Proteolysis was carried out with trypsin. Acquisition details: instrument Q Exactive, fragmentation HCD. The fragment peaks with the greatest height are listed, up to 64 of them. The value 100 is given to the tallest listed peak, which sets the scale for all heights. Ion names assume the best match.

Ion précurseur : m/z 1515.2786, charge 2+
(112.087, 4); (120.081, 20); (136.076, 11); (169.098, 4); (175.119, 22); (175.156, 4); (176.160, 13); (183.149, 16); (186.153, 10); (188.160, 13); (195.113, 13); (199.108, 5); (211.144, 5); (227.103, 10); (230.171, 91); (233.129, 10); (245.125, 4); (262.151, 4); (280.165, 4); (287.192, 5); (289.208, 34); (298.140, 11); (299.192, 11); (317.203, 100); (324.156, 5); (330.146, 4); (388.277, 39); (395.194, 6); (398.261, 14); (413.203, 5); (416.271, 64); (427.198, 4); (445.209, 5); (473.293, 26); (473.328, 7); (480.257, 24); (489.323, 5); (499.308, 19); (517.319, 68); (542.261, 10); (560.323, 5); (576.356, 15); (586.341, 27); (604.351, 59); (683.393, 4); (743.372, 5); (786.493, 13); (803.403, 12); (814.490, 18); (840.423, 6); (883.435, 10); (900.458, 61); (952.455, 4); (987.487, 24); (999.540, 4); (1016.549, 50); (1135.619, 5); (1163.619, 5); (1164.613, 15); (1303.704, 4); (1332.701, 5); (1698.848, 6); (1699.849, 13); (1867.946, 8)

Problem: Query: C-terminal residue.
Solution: Arginine, written R.

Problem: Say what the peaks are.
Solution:
| m/z | ion |
|---|---|
| 317.203 | b1 |
| 230.171 | cleaved tag |
| 517.319 | b3 |
| 416.271 | b2 |
| 900.458 | y8 |
| 604.351 | b4 |
| 1016.549 | b8 |
| 388.277 | a2 |
| 289.208 | a1 |
| 586.341 | b4-H2O |
| 987.487 | y9 |
| 480.257 | y4 |
| 175.119 | y1 |
| 120.081 | F immonium |
| 499.308 | b3-H2O |
| 814.490 | b6 |
| 183.149 | int(PI-CO) |
| 576.356 | a4 |
| 398.261 | b2-H2O |
| 195.113 | int(PP) |
| 786.493 | a6 |
| 803.403 | y7 |
| 298.140 | int(PEA) |
| 136.076 | Y immonium |
| 542.261 | int(PPPYS) |
| 883.435 | y8-NH3 |
| 227.103 | int(PE) |
| 1698.848 | y16 |
| 395.194 | int(PPEA) |
| 489.323 | a3 |
| 324.156 | int(PPE) |
| 1163.619 | b9 |
| 211.144 | int(PI) |
| 445.209 | int(PPYS) |
| 413.203 | int(PISD) |
| 1135.619 | a9 |
| 199.108 | int(PE-CO) |
| 112.087 | R-NH3 immonium |
| 683.393 | b5-H2O |
| 169.098 | int(PA) |
| 262.151 | y2 |
| 245.125 | y2-NH3 |

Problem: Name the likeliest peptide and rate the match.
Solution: [TMT6plex]-SVTSPISDFPAPPPYSAVSPPPEAFSR, very high

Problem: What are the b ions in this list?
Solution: b1, b2, b3, b4, b6, b8 and b9.

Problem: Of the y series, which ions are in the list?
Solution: y1, y2, y4, y7, y8, y9 and y16.

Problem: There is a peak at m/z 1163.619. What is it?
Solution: Identity of m/z 1163.619: b9 - the first 9 residues (SVTSPISDF), charge 1+.